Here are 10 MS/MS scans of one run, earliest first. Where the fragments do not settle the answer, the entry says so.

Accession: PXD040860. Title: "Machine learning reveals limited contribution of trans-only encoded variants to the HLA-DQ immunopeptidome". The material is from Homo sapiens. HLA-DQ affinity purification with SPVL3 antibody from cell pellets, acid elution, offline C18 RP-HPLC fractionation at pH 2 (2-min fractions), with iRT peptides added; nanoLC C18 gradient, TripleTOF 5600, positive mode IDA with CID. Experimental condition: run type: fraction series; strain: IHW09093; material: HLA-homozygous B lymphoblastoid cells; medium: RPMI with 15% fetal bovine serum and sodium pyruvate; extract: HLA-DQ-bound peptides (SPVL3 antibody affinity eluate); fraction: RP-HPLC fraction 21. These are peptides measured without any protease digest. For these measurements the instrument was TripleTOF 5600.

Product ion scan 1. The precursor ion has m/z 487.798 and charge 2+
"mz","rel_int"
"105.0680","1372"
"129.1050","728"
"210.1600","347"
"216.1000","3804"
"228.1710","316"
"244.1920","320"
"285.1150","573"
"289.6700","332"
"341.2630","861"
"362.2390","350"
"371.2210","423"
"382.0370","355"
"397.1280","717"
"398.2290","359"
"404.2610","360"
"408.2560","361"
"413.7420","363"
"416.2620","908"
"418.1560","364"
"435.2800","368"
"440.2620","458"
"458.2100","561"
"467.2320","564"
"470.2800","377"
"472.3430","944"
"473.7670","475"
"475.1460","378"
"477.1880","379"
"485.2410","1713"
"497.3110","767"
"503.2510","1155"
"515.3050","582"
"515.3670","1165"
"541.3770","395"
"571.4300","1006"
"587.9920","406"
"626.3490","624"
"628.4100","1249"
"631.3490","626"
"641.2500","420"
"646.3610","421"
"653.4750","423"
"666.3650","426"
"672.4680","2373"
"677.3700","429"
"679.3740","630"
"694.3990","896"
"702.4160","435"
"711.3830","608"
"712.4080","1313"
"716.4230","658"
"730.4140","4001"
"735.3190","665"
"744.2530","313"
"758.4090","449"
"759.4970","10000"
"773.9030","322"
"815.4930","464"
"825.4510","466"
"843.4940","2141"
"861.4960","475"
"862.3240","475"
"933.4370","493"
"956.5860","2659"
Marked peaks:
- y4, 472.3430
- y5 +V, 571.4300
- y6 +T, 672.4680
- y7 +S, 759.4970
- b2 +SQ, 216.1000
- b5 +STV, 503.2510
- b6 +K, 631.3490
- b7 +V, 730.4140
- b8 +L, 843.4940
- y4-NH3^2, 228.1710
- y8-H2O^2, 435.2800
- b3-H2O, 285.1150
- b5-H2O, 485.2410
- b7-H2O, 712.4080
- b8-NH3^2, 413.7420
- a7, 702.4160
- a8, 815.4930
First choice: SQSTVKVLI
ID confidence: very high
Could also be: -
Molecular formula: C43H79N11O14
Share of listed intensity explained: 53%
Taxon: Homo sapiens

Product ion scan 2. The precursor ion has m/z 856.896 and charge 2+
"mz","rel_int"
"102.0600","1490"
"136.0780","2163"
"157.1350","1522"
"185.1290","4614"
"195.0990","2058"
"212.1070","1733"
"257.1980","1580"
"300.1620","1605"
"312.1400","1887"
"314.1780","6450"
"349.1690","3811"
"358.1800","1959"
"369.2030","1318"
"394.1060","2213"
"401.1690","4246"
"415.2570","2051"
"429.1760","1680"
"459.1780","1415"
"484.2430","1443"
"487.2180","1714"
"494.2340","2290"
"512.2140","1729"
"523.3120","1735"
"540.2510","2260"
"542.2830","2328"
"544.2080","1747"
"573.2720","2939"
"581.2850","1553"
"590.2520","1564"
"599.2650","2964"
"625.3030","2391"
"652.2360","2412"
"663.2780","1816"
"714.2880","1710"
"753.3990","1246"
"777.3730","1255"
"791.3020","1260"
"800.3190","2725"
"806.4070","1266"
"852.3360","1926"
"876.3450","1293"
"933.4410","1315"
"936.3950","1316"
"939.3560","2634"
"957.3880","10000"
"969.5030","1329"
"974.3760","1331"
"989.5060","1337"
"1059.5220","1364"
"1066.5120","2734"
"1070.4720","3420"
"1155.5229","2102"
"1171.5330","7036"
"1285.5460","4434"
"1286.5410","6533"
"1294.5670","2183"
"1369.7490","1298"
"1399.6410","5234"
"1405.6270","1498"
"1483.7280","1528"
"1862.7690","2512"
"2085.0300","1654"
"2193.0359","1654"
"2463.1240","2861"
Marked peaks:
- y3 +KDS, 349.1690
- y5 +SY, 599.2650
- y6 +D, 714.2880
- y8 +NE, 957.3880
- y9 +L, 1070.4720
- y10 +T, 1171.5330
- y11 +D, 1286.5410
- y12 +L, 1399.6410
- b2 +IA, 185.1290
- b3 +E, 314.1780
- b5 +LD, 542.2830
- y4-H2O, 494.2340
- y8-H2O, 939.3560
- b6-H2O, 625.3030
- a2, 157.1350
- imm. Y, 136.0780
First choice: IAELDTLNEDSYKDS
ID confidence: very high
Could also be: -
Molecular formula: C72H113N17O31
Share of listed intensity explained: 42%

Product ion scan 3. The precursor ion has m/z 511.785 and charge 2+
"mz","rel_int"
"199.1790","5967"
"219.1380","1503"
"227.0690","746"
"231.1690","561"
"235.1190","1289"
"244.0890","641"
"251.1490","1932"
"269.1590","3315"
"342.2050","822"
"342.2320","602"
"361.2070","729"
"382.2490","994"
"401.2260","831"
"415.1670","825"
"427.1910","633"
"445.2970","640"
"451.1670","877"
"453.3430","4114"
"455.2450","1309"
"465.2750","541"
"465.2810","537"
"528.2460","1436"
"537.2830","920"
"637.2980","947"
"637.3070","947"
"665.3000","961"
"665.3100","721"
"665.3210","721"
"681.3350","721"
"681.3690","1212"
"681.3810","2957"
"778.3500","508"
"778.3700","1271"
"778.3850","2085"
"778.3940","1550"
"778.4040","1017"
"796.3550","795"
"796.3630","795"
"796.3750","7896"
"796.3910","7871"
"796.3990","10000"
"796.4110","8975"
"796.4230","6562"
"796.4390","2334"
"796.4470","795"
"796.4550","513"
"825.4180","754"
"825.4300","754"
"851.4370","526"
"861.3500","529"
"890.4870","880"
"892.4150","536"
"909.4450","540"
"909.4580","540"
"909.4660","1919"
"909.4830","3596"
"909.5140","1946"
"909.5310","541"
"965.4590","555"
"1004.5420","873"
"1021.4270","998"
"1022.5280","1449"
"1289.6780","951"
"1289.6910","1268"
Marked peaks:
- y2 +HI, 269.1590
- y3 +L, 382.2490
- y6 +GNQ, 681.3690
- y7 +D, 796.3910
- y8 +L, 909.4830
- y8^2, 455.2450
- b3 +ILD, 342.2050
- y2-H2O, 251.1490
- y7-H2O, 778.3850
- a2, 199.1790
First choice: ILDGNQLHI
ID confidence: high
Could also be: -
Molecular formula: C45H75N13O14
Share of listed intensity explained: 26%
Taxon: Homo sapiens

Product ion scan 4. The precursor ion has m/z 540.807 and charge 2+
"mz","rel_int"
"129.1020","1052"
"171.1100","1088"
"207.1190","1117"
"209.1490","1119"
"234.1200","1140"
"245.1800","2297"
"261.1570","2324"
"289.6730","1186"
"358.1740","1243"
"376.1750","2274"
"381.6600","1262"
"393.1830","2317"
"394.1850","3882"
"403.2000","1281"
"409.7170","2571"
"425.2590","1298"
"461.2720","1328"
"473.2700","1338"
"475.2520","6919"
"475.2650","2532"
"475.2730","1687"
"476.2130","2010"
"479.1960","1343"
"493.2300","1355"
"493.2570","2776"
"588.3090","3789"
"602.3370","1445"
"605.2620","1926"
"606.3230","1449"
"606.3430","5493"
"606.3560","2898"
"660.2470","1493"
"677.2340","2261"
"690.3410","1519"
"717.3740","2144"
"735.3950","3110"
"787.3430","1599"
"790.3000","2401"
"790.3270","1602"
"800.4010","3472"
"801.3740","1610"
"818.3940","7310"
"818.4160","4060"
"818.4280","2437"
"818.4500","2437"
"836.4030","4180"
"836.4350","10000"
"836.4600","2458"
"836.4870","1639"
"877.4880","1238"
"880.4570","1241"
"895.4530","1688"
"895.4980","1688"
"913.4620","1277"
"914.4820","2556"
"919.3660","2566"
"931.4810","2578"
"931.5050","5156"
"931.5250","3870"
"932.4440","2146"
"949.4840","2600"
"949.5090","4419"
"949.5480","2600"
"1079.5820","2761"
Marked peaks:
- y2 +LI, 245.1800
- y4 +ET, 475.2730
- b3 +QQH, 394.1850
- b4 +V, 493.2570
- b5 +I, 606.3430
- b6 +E, 735.3950
- b7 +T, 836.4350
- b8 +L, 949.5090
- b8^2, 475.2650
- b3-H2O, 376.1750
- b4-H2O, 475.2520
- b4-NH3, 476.2130
- b5-H2O, 588.3090
- b6-H2O, 717.3740
- b7-H2O, 818.4160
- b7-H2O^2, 409.7170
- b8-H2O, 931.5050
First choice: QQHVIETLI
ID confidence: high
Could also be: -
Molecular formula: C48H81N13O15
Share of listed intensity explained: 41%
Taxon: Homo sapiens

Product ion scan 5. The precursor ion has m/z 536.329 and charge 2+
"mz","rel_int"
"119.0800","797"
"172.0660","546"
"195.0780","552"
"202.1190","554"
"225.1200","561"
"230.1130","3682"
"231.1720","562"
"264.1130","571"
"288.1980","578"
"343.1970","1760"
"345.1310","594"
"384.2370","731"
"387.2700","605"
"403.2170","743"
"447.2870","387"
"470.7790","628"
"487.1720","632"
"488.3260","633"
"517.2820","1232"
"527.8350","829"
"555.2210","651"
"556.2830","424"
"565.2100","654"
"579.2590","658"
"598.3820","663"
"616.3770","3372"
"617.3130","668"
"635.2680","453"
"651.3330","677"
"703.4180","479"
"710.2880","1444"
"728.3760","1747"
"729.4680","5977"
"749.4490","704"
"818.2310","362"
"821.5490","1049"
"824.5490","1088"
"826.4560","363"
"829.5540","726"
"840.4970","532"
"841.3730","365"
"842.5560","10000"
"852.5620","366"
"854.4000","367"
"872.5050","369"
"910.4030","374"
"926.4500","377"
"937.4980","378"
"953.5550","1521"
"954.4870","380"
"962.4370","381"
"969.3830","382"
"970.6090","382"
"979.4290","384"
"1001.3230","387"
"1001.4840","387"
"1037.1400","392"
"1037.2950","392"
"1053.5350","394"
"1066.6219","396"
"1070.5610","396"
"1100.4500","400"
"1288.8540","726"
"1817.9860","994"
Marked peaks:
- y2 +RI, 288.1980
- y3 +V, 387.2700
- y4 +T, 488.3260
- y5 +Q, 616.3770
- y6 +L, 729.4680
- y7 +I, 842.5560
- y8 +Q, 970.6090
- b2 +TQ, 230.1130
- b3 +I, 343.1970
- b8^2, 470.7790
- y5-H2O, 598.3820
- y7-H2O, 824.5490
- y8-NH3, 953.5550
- a2, 202.1190
- p-NH3^2, 527.8350
First choice: TQILQTVRI
ID confidence: very high
Could also be: -
Molecular formula: C47H86N14O14
Share of listed intensity explained: 53%
Taxon: Homo sapiens

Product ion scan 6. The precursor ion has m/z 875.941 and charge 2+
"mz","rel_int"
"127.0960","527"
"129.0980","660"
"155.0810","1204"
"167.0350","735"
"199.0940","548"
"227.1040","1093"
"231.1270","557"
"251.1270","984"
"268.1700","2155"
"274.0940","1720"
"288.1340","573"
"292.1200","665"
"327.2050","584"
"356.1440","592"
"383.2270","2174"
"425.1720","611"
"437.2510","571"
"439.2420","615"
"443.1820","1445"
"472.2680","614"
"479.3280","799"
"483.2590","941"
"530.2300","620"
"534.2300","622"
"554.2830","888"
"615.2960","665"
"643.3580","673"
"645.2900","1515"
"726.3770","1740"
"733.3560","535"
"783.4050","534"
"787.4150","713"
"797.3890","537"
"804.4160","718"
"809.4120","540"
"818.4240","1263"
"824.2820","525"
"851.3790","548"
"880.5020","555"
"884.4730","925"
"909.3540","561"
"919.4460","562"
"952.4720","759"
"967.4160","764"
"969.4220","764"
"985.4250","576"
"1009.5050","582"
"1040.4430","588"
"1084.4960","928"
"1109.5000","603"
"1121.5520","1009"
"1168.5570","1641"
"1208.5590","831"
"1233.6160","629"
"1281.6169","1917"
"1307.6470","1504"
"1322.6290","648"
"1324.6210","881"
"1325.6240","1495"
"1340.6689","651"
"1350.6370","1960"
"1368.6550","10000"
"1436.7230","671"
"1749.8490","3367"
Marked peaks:
- y4, 383.2270
- b6, 726.3770
- b8 +PE, 952.4720
- b10 +TD, 1168.5570
- b11 +L, 1281.6169
- b12 +S, 1368.6550
- b13^2 +P, 733.3560
- b15^2 +GL, 818.4240
- y3-H2O, 268.1700
- b12-H2O, 1350.6370
- b15-H2O^2, 809.4120
- a12, 1340.6689
- internal PEE, 356.1440
- internal PETD, 443.1820
First choice: KLPEEEPETDLSPGLP
ID confidence: high
Could also be: -
Molecular formula: C77H123N17O29
Share of listed intensity explained: 40%
Taxon: Homo sapiens

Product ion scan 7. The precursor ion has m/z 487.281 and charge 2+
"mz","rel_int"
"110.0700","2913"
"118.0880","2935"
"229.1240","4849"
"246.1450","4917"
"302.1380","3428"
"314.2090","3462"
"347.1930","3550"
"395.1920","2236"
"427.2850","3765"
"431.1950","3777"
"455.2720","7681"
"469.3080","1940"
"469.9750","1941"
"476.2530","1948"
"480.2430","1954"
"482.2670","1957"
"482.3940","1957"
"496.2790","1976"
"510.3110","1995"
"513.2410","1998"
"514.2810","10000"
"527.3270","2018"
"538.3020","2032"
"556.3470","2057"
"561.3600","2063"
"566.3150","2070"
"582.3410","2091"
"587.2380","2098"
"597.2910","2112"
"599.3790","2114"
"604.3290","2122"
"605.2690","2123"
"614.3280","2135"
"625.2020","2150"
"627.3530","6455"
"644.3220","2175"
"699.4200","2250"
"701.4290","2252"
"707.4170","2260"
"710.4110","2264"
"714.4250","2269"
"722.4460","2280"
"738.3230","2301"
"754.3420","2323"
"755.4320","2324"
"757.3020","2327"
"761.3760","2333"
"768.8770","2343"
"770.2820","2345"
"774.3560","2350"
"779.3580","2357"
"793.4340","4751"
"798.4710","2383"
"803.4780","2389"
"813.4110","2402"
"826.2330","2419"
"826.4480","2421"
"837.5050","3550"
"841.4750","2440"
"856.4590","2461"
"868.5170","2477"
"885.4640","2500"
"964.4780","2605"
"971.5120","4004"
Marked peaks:
- y2 +LN, 246.1450
- y3 +T, 347.1930
- y7, 761.3760
- b4, 427.2850
- b5 +E, 556.3470
- b6 +A, 627.3530
- b8 +TL, 841.4750
- y2-NH3, 229.1240
- y8-H2O, 856.4590
- b5-H2O, 538.3020
- b7-H2O, 710.4110
First choice: VLLTEATLN
ID confidence: moderate
Could also be: VLAETLTQV (very low)

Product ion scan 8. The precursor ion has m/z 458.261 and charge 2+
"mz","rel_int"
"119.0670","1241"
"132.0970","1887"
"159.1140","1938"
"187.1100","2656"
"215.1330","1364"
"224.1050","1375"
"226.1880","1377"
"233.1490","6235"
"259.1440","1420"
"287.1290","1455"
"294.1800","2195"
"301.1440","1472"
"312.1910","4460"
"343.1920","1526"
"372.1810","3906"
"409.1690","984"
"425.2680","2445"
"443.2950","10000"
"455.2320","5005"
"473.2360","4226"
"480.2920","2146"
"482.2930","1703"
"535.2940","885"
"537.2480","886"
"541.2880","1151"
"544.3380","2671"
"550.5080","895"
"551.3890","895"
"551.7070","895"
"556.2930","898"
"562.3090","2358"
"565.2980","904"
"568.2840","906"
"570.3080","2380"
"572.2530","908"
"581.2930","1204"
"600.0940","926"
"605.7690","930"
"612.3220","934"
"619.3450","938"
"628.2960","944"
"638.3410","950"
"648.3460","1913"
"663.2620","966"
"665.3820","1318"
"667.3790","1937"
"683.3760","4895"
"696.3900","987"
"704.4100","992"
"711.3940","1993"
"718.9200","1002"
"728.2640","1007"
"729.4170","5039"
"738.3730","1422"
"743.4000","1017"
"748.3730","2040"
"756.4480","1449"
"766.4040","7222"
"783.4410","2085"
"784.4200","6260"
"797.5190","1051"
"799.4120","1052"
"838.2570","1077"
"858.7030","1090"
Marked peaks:
- y1 +I, 132.0970
- y2 +T, 233.1490
- y4 +PL, 443.2950
- y5 +T, 544.3380
- y7 +NA, 729.4170
- b2 +SV, 187.1100
- b3 +N, 301.1440
- b4 +A, 372.1810
- b5 +T, 473.2360
- b6 +P, 570.3080
- b7 +L, 683.3760
- b8 +T, 784.4200
- y2-H2O, 215.1330
- y4-H2O, 425.2680
- y7-H2O, 711.3940
- b5-H2O, 455.2320
- b7-H2O, 665.3820
- b8-H2O, 766.4040
- a2, 159.1140
- internal TPL-H2O, 294.1800
- internal TPL, 312.1910
First choice: SVNATPLTI
ID confidence: high
Could also be: AGATATPITI (very low)
Molecular formula: C40H70N10O14
Share of listed intensity explained: 60%

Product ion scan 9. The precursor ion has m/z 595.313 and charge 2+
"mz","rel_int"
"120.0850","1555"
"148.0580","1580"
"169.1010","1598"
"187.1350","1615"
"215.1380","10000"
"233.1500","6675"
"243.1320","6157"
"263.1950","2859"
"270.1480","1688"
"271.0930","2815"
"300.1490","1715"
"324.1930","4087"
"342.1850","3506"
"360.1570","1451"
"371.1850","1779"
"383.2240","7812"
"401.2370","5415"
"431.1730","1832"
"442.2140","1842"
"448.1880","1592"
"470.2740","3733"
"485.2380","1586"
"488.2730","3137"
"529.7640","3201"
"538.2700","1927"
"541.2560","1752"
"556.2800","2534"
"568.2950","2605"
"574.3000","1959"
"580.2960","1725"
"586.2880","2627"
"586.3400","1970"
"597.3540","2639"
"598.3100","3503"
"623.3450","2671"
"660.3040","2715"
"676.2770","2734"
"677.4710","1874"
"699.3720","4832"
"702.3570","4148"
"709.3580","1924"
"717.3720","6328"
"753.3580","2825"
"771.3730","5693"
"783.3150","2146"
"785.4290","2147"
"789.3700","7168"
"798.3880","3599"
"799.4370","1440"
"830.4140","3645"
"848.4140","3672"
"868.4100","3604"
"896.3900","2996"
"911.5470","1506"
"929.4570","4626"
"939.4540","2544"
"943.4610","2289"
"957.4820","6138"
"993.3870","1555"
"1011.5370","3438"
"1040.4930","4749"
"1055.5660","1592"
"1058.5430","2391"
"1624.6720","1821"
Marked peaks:
- y2 +TL, 233.1500
- y4 +PA, 401.2370
- y5 +S, 488.2730
- y7 +TQ, 717.3720
- y8 +M, 848.4140
- b2 +EI, 243.1320
- b5 +VMT, 574.3000
- b6 +Q, 702.3570
- b7 +S, 789.3700
- b9 +PA, 957.4820
- b10 +T, 1058.5430
- y4-H2O, 383.2240
- y5-H2O, 470.2740
- y6-H2O, 598.3100
- y7-H2O, 699.3720
- y8-H2O, 830.4140
- y9-H2O, 929.4570
- b3-H2O, 324.1930
- b5-H2O, 556.2800
- b7-H2O, 771.3730
- b8-H2O, 868.4100
- b9-H2O, 939.4540
- b10-H2O, 1040.4930
- a2, 215.1380
- p-H2O^2, 586.2880
- internal PA, 169.1010
- internal PAT, 270.1480
- internal MTQS, 448.1880
First choice: EIVMTQSPATL
ID confidence: very high
Could also be: -
Molecular formula: C51H88N12O18S
Share of listed intensity explained: 61%

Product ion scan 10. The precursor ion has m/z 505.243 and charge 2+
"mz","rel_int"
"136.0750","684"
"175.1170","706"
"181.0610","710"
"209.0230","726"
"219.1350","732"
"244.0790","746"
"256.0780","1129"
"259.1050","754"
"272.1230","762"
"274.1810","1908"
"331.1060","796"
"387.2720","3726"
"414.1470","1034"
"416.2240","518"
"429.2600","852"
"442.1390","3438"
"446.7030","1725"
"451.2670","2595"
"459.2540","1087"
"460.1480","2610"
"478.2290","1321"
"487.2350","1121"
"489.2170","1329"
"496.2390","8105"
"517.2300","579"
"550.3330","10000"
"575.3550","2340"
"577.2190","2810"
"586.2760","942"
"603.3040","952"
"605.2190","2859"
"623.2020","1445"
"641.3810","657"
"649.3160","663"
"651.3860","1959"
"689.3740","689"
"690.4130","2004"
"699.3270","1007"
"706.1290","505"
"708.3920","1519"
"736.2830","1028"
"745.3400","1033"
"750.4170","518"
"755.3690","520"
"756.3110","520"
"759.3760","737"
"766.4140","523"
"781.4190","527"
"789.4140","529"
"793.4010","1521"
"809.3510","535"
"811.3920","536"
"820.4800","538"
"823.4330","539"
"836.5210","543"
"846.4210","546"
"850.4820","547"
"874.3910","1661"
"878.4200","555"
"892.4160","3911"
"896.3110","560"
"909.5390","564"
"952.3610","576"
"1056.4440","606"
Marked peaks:
- y2 +RV, 274.1810
- y3 +L, 387.2720
- y4 +Y, 550.3330
- y5 +T, 651.3860
- y6 +G, 708.3920
- y7 +C, 811.3920
- b5, 460.1480
- b6 +Y, 623.2020
- b7 +L, 736.2830
- b8 +R, 892.4160
- b8^2, 446.7030
- y6-H2O, 690.4130
- y7-H2O, 793.4010
- b2-H2O, 181.0610
- b5-H2O, 442.1390
- b6-H2O, 605.2190
- b8-H2O, 874.3910
- p-H2O^2, 496.2390
- imm. Y, 136.0750
First choice: [Gln->pyro-Glu]-QSCGTYLRV
ID confidence: very high
Could also be: -
Molecular formula: C43H68N12O14S
Share of listed intensity explained: 57%
Taxon: Homo sapiens